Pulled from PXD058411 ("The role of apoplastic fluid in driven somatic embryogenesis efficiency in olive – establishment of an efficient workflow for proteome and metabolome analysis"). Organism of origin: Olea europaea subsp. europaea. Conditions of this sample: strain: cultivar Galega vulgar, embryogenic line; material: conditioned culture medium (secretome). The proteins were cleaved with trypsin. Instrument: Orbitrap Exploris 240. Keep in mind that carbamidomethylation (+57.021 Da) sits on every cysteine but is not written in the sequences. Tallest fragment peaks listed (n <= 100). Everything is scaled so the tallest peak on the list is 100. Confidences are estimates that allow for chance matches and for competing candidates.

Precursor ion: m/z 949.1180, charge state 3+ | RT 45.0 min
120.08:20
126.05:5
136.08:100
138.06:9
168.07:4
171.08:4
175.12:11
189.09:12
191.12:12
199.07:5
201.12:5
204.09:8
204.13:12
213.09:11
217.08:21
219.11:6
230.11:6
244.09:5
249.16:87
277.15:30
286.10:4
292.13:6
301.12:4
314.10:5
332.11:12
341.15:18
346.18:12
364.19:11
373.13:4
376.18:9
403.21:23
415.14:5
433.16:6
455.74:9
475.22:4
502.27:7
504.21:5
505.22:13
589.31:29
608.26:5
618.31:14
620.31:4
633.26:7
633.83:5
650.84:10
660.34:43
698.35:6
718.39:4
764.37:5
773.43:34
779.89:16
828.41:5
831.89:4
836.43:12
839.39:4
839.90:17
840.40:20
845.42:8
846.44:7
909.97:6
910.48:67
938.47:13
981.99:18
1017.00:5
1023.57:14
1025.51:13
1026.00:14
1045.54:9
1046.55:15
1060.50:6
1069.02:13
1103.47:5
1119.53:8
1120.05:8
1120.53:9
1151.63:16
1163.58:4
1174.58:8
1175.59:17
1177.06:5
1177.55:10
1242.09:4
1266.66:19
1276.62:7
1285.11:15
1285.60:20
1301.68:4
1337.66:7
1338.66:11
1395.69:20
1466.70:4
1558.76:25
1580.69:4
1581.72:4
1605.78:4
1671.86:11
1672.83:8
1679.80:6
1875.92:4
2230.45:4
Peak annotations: y1 175.12; y3 346.18; y4 403.21; y5 502.27; y6 589.31; y7 660.34; y8 773.43; y9 910.48; y9 2+ 455.74; y10 1023.57; y11 1151.63; y12 1266.66; y12 2+ 633.83; y13 1395.69; y13 2+ 698.35; y14 1558.76; y14 2+ 779.89; y15 1671.86; y15 2+ 836.43; y16 2+ 909.97; y17 1875.92; y17 2+ 938.47; y18 2+ 981.99; y19 2+ 1025.51; y20 2+ 1069.02; y21 2+ 1119.53; y22 2+ 1177.06; y24 2+ 1285.11; b2 277.15; b3 364.19; b5 608.26; y19-NH3 2+ 1017.00; y20-NH3 2+ 1060.50; b4-H2O 475.22; b23-NH3 2+ 1242.09; a2 249.16; int(TS-H2O) 171.08; int(TS) 189.09; int(SE-H2O) 199.07; int(LS) 201.12; int(SE) 217.08; int(DQ) 244.09; int(SGF) 292.13; int(SED-H2O) 314.10; int(SED) 332.11; int(SEDT) 433.16; imm(F) 120.08; imm(Y) 136.08; y22 2+ iso1 1177.55
Rank 1: YLSEDTSSSGFLYEDQIHLASVGGNR
Match probability: 99%
Theoretical neutral mass: 2844.3202 Da
Precursor error: +4.2 ppm
Share of listed intensity explained: 67%
Backbone bonds with an ion: 23 of 25
Measured neutral mass: 2844.332 Da
Order not shown by the fragments: Y1-L2, G24-N25
Probable co-eluting peptide: AFPDQYESIQVLEGDGK, charge 2, m/z 948.45; its peaks: y2 204.13; b2 219.11; y4 376.18; y5 505.22; y6 618.31; y12 1337.66